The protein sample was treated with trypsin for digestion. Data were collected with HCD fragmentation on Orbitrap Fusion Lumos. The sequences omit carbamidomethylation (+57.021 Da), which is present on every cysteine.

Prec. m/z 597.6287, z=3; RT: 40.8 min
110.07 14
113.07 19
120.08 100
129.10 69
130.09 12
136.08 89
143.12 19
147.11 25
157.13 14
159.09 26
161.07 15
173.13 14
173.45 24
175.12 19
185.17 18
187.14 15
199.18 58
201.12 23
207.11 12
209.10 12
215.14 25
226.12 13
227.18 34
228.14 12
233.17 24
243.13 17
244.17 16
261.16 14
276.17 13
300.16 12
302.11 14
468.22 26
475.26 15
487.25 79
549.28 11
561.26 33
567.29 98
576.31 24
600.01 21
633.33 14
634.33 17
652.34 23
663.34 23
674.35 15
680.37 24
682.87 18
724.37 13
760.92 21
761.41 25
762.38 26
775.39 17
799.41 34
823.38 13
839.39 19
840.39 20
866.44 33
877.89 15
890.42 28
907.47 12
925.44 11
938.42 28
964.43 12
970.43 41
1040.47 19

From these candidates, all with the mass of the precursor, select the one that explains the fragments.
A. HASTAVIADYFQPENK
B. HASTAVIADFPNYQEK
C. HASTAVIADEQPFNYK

A

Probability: 99%
Peak annotations: H immonium (110.07), F immonium (120.08), y1-H2O (129.10), y1-NH3 (130.09), Y immonium (136.08), y1 (147.11), b2 (209.10), y2 (261.16), int IAD (300.16), b5 (468.22), y4 (487.25), b6-H2O (549.28), b6 (567.29), b7 (680.37), y6 (762.38), b9 (866.44), y7 (925.44), y8 (1040.47)
Probably mixed in: SNHVTLFVDTINNDKA/3 at m/z 596.64, with y5 (561.26), b6 (652.34), y6 (674.35), y7 (775.39), b7 (799.41), y8 (890.42)